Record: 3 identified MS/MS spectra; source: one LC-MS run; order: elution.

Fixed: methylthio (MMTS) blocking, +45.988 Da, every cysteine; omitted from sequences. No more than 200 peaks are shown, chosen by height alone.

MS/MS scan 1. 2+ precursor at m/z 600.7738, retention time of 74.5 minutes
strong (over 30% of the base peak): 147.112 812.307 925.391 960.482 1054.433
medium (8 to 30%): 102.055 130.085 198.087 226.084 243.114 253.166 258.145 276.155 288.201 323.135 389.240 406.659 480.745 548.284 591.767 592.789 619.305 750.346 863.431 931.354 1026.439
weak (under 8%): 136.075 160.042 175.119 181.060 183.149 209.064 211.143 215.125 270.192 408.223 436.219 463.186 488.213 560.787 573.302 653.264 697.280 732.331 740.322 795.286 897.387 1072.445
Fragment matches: {"812.307": "b6", "147.112": "y1", "1054.433": "b8", "925.391": "b7", "258.145": "y2-H2O", "130.085": "y1-NH3", "276.155": "y2", "389.240": "y3", "1026.439": "a8", "591.767": "precursor-H2O^2", "102.055": "Imm-E", "548.284": "b4", "406.659": "b6^2", "253.166": "b2-NH3", "931.354": "y7", "653.264": "y5", "270.192": "b2", "697.280": "b5", "136.075": "Imm-Y", "795.286": "b6-NH3"}
Best candidate: LRYDCDLEK 99%

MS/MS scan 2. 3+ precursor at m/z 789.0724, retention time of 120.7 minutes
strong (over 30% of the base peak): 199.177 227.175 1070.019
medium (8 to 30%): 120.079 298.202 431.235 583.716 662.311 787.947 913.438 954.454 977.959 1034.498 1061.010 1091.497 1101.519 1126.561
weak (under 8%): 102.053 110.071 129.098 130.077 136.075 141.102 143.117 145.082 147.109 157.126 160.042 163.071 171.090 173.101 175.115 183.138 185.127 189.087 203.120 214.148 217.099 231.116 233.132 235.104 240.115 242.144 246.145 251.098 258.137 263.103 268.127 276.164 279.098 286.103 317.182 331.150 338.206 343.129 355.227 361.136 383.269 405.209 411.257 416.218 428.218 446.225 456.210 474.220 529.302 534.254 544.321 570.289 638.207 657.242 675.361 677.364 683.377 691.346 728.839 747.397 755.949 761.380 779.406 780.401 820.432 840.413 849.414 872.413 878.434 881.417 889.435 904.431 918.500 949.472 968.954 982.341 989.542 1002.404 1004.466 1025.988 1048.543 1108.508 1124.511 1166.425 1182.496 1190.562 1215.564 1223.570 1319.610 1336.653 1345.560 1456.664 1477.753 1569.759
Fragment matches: {"1070.019": "y18^2", "199.177": "a2", "227.175": "b2", "1034.498": "y17^2", "977.959": "y16^2", "1126.561": "y19^2", "1061.010": "y18-H2O^2", "662.311": "y5", "1091.497": "y9", "913.438": "y15^2", "904.431": "y15-H2O^2", "968.954": "y16-H2O^2", "185.127": "int. LA", "1456.664": "y12", "1319.610": "y11", "1190.562": "y10", "889.435": "y7", "728.839": "y12^2", "761.380": "y6", "534.254": "y4", "1004.466": "y8", "1025.988": "y17-NH3^2", "849.414": "y14^2", "276.164": "y2", "110.071": "Imm-H", "405.209": "y3", "1569.759": "y13", "872.413": "y7-NH3"}
Best candidate: ILALEQQLHEVSDQVQEETR 99%

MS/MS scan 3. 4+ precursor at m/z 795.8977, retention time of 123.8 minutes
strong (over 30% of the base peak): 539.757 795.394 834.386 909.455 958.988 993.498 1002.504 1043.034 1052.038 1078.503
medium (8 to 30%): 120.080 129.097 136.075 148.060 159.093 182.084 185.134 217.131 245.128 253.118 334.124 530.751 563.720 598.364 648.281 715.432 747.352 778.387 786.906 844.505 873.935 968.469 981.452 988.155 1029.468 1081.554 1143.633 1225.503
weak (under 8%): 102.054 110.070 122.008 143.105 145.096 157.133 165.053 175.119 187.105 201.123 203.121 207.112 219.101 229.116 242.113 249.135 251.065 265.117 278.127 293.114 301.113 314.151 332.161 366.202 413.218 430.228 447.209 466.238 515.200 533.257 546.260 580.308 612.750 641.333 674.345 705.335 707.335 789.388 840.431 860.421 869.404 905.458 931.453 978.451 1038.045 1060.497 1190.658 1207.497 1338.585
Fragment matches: {"993.498": "b21-H2O^2", "539.757": "y10^2", "1043.034": "b22-H2O^2", "1078.503": "y10", "1002.504": "b21^2", "958.988": "b20^2", "1052.038": "b22^2", "909.455": "b19^2", "834.386": "y8", "981.452": "y9", "968.469": "b10", "873.935": "b18^2", "530.751": "y10-H2O^2", "245.128": "int. PF", "648.281": "y6", "334.124": "y3", "988.155": "b30^3", "148.060": "y1", "747.352": "y7", "1081.554": "b11", "120.080": "Imm-F", "430.228": "int. SVDK", "332.161": "int. PFS", "869.404": "b9", "674.345": "int. PFSVDK", "641.333": "b13^2", "533.257": "y5", "201.123": "int. IS", "1060.497": "y10-H2O", "229.116": "int. ID", "301.113": "b4", "314.151": "int. PFS-H2O", "110.070": "Imm-H", "102.054": "Imm-E"}
Best candidate: GAGDKPIDDVIISAAGHEAVSVPFSVDKADAE 99%

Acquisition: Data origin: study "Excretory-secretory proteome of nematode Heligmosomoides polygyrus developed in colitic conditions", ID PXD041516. Sample from Heligmosomoides polygyrus bakeri. Recorded for this sample: material: excretory-secretory products; time: L4 stage (6 days post infection). Protein digestion was performed with trypsin. Instrument | LTQ Orbitrap Elite.